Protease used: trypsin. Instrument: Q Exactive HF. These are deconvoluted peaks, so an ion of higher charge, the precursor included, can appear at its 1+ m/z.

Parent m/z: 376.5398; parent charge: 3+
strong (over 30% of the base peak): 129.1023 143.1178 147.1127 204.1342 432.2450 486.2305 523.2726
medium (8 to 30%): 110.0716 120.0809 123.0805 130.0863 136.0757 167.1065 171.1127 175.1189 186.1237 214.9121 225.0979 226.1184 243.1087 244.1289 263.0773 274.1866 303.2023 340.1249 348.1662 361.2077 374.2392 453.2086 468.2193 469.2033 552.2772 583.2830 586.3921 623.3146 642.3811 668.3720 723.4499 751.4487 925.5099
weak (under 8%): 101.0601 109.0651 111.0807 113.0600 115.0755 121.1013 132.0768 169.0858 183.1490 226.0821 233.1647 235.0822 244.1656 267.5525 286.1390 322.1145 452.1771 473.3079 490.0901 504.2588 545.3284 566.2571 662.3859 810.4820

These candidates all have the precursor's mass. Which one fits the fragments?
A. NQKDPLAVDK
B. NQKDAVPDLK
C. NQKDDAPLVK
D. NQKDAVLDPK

Option A: NQKDPLAVDK.

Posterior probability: 99%
Annotation:
y4	432.2450
y1	147.1127
y1-H2O	129.1023
b4	486.2305
b5	583.2830
y3	361.2077
y1-NH3	130.0863
b4-NH3	469.2033
y6	642.3811
y2-H2O	244.1289
b4-H2O	468.2193
b2-H2O	225.0979
b2	243.1087
b5-NH3	566.2571
internal-AVD	286.1390
y5	545.3284
b2-NH3	226.0821